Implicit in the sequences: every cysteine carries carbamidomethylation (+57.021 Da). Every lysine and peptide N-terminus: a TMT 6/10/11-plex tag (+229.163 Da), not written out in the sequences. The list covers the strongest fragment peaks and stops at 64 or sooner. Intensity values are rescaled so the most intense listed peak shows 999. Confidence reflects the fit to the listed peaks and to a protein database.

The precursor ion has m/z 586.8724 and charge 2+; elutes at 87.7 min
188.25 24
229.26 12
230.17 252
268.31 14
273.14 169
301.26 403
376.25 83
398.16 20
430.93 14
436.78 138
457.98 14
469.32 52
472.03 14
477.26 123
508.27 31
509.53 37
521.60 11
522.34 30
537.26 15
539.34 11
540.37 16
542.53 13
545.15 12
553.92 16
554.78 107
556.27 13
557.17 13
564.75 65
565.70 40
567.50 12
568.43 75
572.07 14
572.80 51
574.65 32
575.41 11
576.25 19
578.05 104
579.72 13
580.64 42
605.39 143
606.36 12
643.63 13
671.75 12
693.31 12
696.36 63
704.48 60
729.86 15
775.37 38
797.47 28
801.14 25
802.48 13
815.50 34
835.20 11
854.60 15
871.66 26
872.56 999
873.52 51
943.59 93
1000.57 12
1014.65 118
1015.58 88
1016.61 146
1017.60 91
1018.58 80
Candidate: APAVQTK
ID confidence: confident
PTMs: only the fixed ones; Mass error: -2.4 ppm; Intensity explained: 59%; Bond coverage: 6 of 6; Organism: Rattus norvegicus; Specificity: one end was not made by the enzyme; Order not shown by the fragments: none
What each peak is:
872.56  y6
301.26  b1
273.14  a1
605.39  y3
436.78  y6^2+
477.26  y2
578.05  prec-H2O^2+
376.25  y1
568.43  b4
696.36  b5
704.48  y4
469.32  b3
873.52  y6 13C
775.37  y5
797.47  b6
606.36  y3 13C

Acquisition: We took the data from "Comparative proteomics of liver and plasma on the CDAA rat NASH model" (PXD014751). Derived from Rattus norvegicus. Sample conditions: strain: Han Wistar (RjHan:WI); time: 12 weeks on diet; diet: CDAA and CSAA animals mixed in one TMT plex. The proteins had been digested by trypsin. Fragment spectra were generated by CID and measured on Orbitrap Fusion Lumos. Expect fragment mass errors of up to 0.5 m/z.